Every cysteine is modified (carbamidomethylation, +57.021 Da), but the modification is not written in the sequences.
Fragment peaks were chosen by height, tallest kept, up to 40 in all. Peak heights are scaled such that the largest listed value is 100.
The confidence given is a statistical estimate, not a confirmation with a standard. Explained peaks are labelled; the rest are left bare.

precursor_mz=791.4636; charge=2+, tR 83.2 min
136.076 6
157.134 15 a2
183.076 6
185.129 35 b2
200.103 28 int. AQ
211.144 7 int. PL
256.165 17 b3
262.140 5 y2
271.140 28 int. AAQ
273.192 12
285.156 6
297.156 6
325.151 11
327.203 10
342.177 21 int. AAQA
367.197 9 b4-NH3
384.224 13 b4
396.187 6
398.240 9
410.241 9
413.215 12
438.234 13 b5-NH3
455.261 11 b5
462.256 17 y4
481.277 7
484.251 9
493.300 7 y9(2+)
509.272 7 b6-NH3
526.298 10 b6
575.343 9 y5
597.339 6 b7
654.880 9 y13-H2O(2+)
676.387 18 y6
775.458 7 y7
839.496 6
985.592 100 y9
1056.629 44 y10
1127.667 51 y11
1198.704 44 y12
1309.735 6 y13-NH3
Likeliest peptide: LAAQAAAPLVTISLDK, almost certain
Theoretical neutral mass: 1580.9138 Da | Share of listed intensity explained: 82% | Bond coverage: 11 of 15 | Protein match: Chaperone protein HtpG (htpG, A0A3G8M6X8) | Precursor neutral mass: 1580.913 Da | Residues the ladder does not order: L1-A2, P8-L9, S13-L14, D15-K16

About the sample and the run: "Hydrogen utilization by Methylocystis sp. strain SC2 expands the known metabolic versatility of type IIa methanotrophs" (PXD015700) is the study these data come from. Organism(s): Methylocystis hydrogenophila. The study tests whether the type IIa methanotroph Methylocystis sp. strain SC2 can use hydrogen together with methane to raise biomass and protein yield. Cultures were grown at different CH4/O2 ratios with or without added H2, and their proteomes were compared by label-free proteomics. Recorded for this sample: strain: SC2; material: cells. Digestion enzyme: trypsin. Data were collected on Q Exactive.